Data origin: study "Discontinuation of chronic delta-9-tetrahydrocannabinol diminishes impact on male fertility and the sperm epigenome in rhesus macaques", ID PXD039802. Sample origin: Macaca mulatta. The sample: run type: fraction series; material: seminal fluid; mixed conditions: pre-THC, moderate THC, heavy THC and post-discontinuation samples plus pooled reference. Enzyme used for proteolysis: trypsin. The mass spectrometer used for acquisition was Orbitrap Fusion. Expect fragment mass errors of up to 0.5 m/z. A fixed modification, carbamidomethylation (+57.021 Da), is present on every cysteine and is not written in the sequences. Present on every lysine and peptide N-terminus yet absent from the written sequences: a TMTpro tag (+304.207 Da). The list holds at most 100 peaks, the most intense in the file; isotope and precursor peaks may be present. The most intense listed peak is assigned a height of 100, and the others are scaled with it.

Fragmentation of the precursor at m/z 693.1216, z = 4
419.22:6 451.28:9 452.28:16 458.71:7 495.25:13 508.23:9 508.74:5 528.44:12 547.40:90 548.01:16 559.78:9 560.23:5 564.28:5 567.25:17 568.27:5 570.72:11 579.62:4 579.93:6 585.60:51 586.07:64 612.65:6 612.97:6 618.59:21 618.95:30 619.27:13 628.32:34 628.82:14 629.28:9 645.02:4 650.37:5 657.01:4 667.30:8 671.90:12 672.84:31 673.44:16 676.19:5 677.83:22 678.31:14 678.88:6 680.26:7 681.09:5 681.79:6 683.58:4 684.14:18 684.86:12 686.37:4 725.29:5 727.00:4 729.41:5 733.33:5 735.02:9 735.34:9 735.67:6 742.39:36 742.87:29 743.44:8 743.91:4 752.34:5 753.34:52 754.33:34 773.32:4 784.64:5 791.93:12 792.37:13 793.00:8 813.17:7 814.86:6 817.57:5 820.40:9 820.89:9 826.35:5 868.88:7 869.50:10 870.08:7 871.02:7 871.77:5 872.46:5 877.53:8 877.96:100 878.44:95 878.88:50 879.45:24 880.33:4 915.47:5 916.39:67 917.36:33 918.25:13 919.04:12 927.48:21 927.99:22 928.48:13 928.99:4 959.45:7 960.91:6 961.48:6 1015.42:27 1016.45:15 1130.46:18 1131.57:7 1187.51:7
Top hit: FN[Deamidated]WYVDGVEVHNAQTKPR
Confidence in the match: near certain
Runners-up: -
Modifications: deamidation on N2
Elemental formula: C114[13C]14H191N29[15N]4O35
Share of listed intensity explained: 45%
Backbone bonds with an ion: 11 of 17
Measured neutral mass: 2768.457 Da
Residues whose order the peaks leave open: N12-R18
Fragment matches: 559.78 -> y7^2+, 628.32 -> y8^2+, 677.83 -> y9^2+, 742.39 -> y10^2+, 792.37 -> y11^2+, 820.40 -> y12^2+, 547.40 -> y12^3+, 877.96 -> y13^2+, 585.60 -> y13^3+, 927.99 -> y14^2+, 618.95 -> y14^3+, 452.28 -> b1, 567.25 -> b2, 753.34 -> b3, 916.39 -> b4, 1015.42 -> b5, 1130.46 -> b6, 1187.51 -> b7, 826.35 -> b11^2+, 686.37 -> y3-H2O, 915.47 -> y5-H2O, 735.34 -> b3-H2O or y16^3+, 568.27 -> b2 isotope, 917.36 -> b4 isotope, 1016.45 -> b5 isotope, 1131.57 -> b6 isotope